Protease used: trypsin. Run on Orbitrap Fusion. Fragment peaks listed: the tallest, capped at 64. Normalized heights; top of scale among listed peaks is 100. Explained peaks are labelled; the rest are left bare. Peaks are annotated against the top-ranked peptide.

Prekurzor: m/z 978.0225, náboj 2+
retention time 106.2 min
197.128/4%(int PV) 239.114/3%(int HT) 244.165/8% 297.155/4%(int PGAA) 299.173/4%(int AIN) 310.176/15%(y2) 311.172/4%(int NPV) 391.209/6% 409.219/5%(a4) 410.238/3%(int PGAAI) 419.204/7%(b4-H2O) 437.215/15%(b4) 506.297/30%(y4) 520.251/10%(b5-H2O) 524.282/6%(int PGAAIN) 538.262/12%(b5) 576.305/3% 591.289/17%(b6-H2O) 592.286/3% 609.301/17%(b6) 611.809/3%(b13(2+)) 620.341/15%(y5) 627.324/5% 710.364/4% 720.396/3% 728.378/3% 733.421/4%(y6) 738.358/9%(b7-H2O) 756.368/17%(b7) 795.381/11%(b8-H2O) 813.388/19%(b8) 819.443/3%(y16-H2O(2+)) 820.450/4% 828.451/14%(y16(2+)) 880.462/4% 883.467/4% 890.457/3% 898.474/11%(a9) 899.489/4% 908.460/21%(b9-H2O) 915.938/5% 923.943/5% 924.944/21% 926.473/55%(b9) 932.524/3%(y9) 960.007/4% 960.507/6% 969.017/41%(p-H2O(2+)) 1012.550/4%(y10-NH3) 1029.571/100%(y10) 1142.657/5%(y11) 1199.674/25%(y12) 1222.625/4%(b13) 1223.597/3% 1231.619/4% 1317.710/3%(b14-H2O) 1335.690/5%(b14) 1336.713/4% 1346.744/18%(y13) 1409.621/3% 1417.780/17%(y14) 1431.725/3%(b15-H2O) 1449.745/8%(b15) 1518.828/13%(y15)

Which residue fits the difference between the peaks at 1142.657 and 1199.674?
A gap of 57.017 fits glycine (G), residue mass 57.021.

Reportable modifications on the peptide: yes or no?
No modification to report.

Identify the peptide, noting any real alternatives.
EGIHTAFGIPGAAINPVYK
Confidence: near certain, 99%

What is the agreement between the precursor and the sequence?
Theory gives m/z 978.0229; the error is then -0.4 ppm.

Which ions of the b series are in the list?
b4, b5, b6, b7, b8, b9, b13, b14 and b15.